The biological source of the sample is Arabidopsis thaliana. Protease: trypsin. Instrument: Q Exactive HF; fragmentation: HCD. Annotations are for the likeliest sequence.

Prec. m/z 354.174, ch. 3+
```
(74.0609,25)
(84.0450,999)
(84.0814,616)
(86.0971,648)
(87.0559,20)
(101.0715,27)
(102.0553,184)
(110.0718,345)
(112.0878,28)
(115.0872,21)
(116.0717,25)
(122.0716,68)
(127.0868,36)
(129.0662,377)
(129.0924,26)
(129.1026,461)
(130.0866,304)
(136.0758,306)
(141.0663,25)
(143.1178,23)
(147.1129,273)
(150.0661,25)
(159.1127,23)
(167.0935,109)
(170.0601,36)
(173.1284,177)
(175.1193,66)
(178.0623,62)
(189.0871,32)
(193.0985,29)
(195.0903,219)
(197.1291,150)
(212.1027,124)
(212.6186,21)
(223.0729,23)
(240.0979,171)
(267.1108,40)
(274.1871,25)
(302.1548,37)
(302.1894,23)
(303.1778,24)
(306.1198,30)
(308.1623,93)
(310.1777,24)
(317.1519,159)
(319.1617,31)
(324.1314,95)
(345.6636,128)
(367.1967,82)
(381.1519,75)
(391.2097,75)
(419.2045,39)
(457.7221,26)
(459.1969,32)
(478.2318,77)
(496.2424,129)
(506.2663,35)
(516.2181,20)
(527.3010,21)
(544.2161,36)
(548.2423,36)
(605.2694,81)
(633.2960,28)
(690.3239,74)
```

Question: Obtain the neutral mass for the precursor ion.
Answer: 1059.500 Da = 3 × (m/z − 1.00728).

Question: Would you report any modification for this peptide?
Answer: No, none to report.

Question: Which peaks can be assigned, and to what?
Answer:
mz,ion
74.0609,y1++
84.0450,immonium E-H2O
84.0814,immonium K-NH3
86.0971,immonium L/I
101.0715,immonium Q
102.0553,a1
110.0718,immonium H
129.1026,y1-H2O
130.0866,y1-NH3
136.0758,immonium Y
147.1129,y1
240.0979,b2-H2O
306.1198,internal GHE-H2O
310.1777,y2
317.1519,y5++
324.1314,internal GHE
345.6636,y6++
367.1967,y3
381.1519,internal GHEG
457.7221,y8-NH3++
478.2318,y4-H2O
496.2424,y4
548.2423,b5-NH3
633.2960,y5
690.3239,y6

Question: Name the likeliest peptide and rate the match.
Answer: EQLGHEGYK [confident, 99%]

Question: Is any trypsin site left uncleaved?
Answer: Zero.